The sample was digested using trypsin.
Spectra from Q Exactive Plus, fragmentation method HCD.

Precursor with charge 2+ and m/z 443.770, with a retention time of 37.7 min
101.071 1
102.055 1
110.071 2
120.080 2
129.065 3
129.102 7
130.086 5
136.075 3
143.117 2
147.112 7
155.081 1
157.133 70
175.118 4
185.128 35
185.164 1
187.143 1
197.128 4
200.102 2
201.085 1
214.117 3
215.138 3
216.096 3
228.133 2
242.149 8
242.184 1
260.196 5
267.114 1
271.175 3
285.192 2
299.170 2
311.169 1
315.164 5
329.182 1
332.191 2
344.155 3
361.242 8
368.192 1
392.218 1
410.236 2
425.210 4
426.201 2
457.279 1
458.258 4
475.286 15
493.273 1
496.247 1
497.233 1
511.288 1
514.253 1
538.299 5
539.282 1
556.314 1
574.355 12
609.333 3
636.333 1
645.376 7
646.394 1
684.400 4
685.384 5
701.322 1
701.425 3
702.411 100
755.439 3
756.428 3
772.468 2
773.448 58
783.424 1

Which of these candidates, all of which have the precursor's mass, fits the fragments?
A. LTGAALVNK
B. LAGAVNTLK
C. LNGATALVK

The answer is LAGAVNTLK, option B. Tally of matched b and y ions: 3 for A, 9 for B and 3 for C.

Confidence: 99%
Interpreted peaks: 147.11 is y1, 260.20 is y2, 361.24 is y3, 475.29 is y4, 574.36 is y5, 702.41 is y7, 773.45 is y8, 185.13 is b2, 242.15 is b3, 129.10 is y1-H2O, 130.09 is y1-NH3, 242.18 is y2-H2O, 457.28 is y4-H2O, 458.26 is y4-NH3, 684.40 is y7-H2O, 685.38 is y7-NH3, 755.44 is y8-H2O, 756.43 is y8-NH3, 609.33 is b7-H2O, 157.13 is a2, 101.07 is int(AG-CO), 129.07 is int(AG), 187.14 is int(TL-CO), 197.13 is int(TL-H2O), 200.10 is int(AGA), 214.12 is int(VN), 215.14 is int(TL), 216.10 is int(NT), 228.13 is int(GAV), 299.17 is int(AGAV), 311.17 is int(NTL-H2O), 315.16 is int(VNT), 329.18 is int(NTL)